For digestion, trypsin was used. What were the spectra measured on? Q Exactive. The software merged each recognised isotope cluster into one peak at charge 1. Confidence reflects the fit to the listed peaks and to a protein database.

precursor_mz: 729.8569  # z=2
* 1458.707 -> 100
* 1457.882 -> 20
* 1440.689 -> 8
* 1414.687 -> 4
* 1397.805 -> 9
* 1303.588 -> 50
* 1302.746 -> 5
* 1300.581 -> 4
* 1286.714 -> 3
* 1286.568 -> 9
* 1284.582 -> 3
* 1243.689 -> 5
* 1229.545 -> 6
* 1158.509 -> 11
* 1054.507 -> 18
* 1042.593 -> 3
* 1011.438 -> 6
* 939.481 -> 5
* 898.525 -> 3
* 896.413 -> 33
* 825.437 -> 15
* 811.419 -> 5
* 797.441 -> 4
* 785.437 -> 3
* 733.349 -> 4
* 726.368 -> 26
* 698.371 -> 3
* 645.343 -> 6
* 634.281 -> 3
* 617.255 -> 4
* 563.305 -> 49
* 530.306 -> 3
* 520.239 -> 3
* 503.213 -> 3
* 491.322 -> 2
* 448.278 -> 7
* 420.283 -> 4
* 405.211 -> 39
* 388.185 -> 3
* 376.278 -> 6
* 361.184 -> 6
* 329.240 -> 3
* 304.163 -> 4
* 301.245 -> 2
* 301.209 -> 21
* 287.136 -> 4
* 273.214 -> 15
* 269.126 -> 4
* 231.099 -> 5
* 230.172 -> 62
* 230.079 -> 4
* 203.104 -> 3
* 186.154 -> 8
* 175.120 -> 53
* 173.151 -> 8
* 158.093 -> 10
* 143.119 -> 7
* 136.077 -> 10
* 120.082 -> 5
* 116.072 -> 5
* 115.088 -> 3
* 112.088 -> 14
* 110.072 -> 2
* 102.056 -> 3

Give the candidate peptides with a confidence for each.
[+229.1629]-AFDYVNDTER 99%

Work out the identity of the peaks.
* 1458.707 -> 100 [prec]
* 1457.882 -> 20 [none]
* 1440.689 -> 8 [none]
* 1414.687 -> 4 [none]
* 1397.805 -> 9 [none]
* 1303.588 -> 50 [none]
* 1302.746 -> 5 [none]
* 1300.581 -> 4 [none]
* 1286.714 -> 3 [none]
* 1286.568 -> 9 [none]
* 1284.582 -> 3 [none]
* 1243.689 -> 5 [none]
* 1229.545 -> 6 [none]
* 1158.509 -> 11 [y9]
* 1054.507 -> 18 [b7]
* 1042.593 -> 3 [none]
* 1011.438 -> 6 [y8]
* 939.481 -> 5 [b6]
* 898.525 -> 3 [none]
* 896.413 -> 33 [y7]
* 825.437 -> 15 [b5]
* 811.419 -> 5 [none]
* 797.441 -> 4 [a5]
* 785.437 -> 3 [none]
* 733.349 -> 4 [y6]
* 726.368 -> 26 [b4]
* 698.371 -> 3 [a4]
* 645.343 -> 6 [none]
* 634.281 -> 3 [y5]
* 617.255 -> 4 [y5-NH3]
* 563.305 -> 49 [b3]
* 530.306 -> 3 [none]
* 520.239 -> 3 [y4]
* 503.213 -> 3 [y4-NH3]
* 491.322 -> 2 [none]
* 448.278 -> 7 [b2]
* 420.283 -> 4 [a2]
* 405.211 -> 39 [y3]
* 388.185 -> 3 [y3-NH3]
* 376.278 -> 6 [none]
* 361.184 -> 6 [none]
* 329.240 -> 3 [none]
* 304.163 -> 4 [y2]
* 301.245 -> 2 [none]
* 301.209 -> 21 [b1]
* 287.136 -> 4 [y2-NH3]
* 273.214 -> 15 [a1]
* 269.126 -> 4 [none]
* 231.099 -> 5 [int. TE]
* 230.172 -> 62 [cleaved tag]
* 230.079 -> 4 [int. ND]
* 203.104 -> 3 [int. TE-CO]
* 186.154 -> 8 [none]
* 175.120 -> 53 [y1]
* 173.151 -> 8 [none]
* 158.093 -> 10 [y1-NH3]
* 143.119 -> 7 [none]
* 136.077 -> 10 [immonium Y]
* 120.082 -> 5 [immonium F]
* 116.072 -> 5 [none]
* 115.088 -> 3 [none]
* 112.088 -> 14 [immonium R-NH3]
* 110.072 -> 2 [none]
* 102.056 -> 3 [immonium E]

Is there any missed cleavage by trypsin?
Zero.

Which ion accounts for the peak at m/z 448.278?
For m/z 448.278, the assignment is b2: the first 2 residues (AF), charge 1+.

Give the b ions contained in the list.
b1, b2, b3, b4, b5, b6 and b7.